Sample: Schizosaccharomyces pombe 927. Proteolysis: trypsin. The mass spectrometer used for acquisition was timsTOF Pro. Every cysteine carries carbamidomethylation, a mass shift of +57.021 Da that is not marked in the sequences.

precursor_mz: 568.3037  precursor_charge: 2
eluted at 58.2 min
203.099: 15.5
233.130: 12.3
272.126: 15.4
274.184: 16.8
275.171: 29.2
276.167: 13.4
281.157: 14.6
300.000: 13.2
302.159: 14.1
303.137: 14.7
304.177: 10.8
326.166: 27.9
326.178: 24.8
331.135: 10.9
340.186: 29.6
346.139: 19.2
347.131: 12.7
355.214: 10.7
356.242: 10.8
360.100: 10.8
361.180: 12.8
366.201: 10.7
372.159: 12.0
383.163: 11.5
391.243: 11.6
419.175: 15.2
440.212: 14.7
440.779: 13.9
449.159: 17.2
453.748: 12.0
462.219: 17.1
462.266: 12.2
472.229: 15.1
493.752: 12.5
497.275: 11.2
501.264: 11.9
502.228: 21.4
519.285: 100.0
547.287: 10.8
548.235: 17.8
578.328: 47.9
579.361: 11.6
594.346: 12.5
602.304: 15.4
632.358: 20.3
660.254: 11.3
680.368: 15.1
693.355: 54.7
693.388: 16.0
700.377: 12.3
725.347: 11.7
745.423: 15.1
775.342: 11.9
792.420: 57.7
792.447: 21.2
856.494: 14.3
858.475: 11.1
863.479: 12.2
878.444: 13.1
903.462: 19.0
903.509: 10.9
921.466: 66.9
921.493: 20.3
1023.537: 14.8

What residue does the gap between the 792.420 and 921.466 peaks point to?
The spacing of 129.046 matches glutamate (E), whose residue mass is 129.043.

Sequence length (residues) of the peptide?
11 residues in total.

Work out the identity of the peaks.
{"275.171": "y3+", "578.328": "y6+", "693.355": "y7+", "792.420": "y8+", "921.466": "y9+", "281.157": "y6-NH3++", "903.462": "y9-H2O+", "326.166": "b3-H2O+", "272.126": "internal-VDG"}

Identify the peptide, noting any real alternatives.
LTEVDGFVGAK
Confidence: 99%
Other contenders: none found

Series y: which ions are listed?
y3, y6, y7, y8 and y9.

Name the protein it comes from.
Heat shock protein homolog pss1 (pss1, O59838), residues 96 to 106.

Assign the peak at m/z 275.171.
m/z 275.171 corresponds to y3+, i.e. the last 3 residues (GAK), charge 1+.